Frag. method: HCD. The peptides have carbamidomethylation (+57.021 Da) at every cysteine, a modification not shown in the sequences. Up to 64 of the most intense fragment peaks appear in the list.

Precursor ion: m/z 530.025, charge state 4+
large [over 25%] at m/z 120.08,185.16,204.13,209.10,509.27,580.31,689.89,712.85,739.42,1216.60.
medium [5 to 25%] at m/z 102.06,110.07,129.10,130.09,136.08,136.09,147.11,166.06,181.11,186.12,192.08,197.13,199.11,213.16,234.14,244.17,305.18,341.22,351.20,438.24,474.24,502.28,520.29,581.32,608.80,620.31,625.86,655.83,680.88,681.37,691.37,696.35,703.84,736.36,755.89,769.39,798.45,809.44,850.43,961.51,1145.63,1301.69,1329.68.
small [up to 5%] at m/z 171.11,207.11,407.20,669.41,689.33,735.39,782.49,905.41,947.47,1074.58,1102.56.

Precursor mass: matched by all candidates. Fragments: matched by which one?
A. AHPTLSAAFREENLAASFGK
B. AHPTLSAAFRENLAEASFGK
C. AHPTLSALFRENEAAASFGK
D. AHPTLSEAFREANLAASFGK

AHPTLSEAFREANLAASFGK, labeled D.

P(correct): 0.99
Explained peaks: immonium E at 102.06; immonium H at 110.07; immonium F at 120.08; y1-H2O+ at 129.10; y1-NH3+ at 130.09; y1+ at 147.11; internal-PT-CO at 171.11; a2+ at 181.11; y2-H2O+ at 186.12; internal-PT at 199.11; y2+ at 204.13; b2+ at 209.10; y3+ at 351.20; b4+ at 407.20; y4+ at 438.24; b5-H2O+ at 502.28; y5+ at 509.27; b5+ at 520.29; y6+ at 580.31; b11++ at 620.31; b12++ at 655.83; y13++ at 691.37; b13-H2O++ at 703.84; b13++ at 712.85; y14++ at 755.89; b14++ at 769.39